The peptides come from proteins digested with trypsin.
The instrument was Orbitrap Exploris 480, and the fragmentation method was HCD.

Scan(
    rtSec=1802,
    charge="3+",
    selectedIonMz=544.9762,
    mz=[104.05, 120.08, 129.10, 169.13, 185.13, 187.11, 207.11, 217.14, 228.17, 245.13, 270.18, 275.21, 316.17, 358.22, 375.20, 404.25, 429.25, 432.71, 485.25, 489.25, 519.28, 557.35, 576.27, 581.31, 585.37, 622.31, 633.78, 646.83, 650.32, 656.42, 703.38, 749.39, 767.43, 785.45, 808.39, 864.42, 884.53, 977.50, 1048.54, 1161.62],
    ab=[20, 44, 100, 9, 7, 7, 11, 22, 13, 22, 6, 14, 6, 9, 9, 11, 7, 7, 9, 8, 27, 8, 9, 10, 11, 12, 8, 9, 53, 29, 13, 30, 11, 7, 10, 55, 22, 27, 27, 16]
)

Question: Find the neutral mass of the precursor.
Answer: 1631.907 Da, which is the difference m/z − 1.00728 multiplied by 3.

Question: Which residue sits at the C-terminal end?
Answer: Lysine, symbol K.

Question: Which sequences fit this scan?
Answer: VKLMLALDVMDEKK (0.99)

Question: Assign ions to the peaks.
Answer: y2 +KK 275.21, y3 +E 404.25, y4 +D 519.28, y5 +M 650.32, y6 +V 749.39, y6^2+ 375.20, y7 +D 864.42, y7^2+ 432.71, y8 +L 977.50, y8^2+ 489.25, y9 +A 1048.54, y10 +L 1161.62, y10^2+ 581.31, y11^2+ +M 646.83, y12^2+ +L 703.38, y13^2+ +K 767.43, b2 +VK 228.17, b6 656.42, b8 +LD 884.53, y1-H2O 129.10, internal LA 185.13, internal LM-CO 217.14, internal LM 245.13, internal MLA 316.17, internal LML 358.22, internal LMLA 429.25, immonium M 104.05

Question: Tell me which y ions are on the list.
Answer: y2, y3, y4, y5, y6, y7, y8, y9, y10, y11, y12 and y13.